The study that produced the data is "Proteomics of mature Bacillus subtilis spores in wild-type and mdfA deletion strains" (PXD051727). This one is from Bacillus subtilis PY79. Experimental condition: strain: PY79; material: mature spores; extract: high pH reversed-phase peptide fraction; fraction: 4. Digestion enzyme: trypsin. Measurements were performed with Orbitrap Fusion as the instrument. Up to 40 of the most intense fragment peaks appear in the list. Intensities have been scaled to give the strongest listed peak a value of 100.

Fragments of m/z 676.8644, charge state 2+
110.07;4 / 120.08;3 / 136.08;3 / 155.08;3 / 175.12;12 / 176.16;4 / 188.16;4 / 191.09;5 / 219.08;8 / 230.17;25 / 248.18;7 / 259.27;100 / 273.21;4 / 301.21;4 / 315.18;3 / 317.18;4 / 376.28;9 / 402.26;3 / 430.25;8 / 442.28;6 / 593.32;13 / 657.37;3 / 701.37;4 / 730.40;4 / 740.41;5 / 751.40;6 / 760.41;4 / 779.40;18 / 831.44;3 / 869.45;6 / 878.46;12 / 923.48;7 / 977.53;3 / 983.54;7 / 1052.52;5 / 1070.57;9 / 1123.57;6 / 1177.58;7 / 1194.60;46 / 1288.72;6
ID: [TMT6plex]-AEYWVVNSR 99%
Share of listed intensity explained: 32%; Cleavages seen: 7 of 8; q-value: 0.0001; Protein match: Teichoic acid poly(glycerol phosphate) polymerase (tagF, P13485); Protein positions: 448-456; Species: Bacillus subtilis; Precursor neutral mass: 1351.714 Da; Stretches of unproven order: N7-S8
Labelled peaks:
136.08: imm Y
175.12: y1
230.17: intact tag
273.21: a1
301.21: b1
402.26: a2
430.25: b2
593.32: b3
751.40: a4
760.41: y6
779.40: b4
878.46: b5
923.48: y7
977.53: b6
1052.52: y8